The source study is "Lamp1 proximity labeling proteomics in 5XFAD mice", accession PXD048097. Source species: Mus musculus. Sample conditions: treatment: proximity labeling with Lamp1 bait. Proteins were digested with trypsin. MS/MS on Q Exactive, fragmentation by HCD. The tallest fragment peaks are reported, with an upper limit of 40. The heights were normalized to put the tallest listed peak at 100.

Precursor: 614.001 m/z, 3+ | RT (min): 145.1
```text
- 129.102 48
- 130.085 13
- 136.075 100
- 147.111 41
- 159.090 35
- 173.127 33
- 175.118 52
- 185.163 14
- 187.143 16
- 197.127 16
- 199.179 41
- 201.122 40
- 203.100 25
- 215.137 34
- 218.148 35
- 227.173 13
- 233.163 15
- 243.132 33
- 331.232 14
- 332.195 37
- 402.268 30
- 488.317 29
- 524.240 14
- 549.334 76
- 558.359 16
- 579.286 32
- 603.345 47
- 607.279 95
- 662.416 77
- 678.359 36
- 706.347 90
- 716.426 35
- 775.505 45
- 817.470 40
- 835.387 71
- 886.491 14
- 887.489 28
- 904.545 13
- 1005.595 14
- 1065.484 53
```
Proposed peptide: ARESYVETELIFALAK, 0.99
PTMs: none
Monoisotopic mass: 1838.9778 Da
Explained intensity: 70%
Cleavages seen: 11 of 15
Order not fixed by the main ion series: A1-Y5
Peaks accounted for:
- y1-H2O, 129.102
- y1-NH3, 130.085
- immonium Y, 136.075
- y1, 147.111
- LI-CO internal, 199.179
- y2-NH3, 201.122
- EL-CO internal, 215.137
- y2, 218.148
- LI internal, 227.173
- EL internal, 243.132
- y3, 331.232
- IFA internal, 332.195
- y4, 402.268
- b9-H2O++, 524.240
- y5, 549.334
- a5, 579.286
- b5, 607.279
- y6, 662.416
- b6, 706.347
- y7, 775.505
- b7, 835.387
- y8, 904.545
- y9, 1005.595
- b9, 1065.484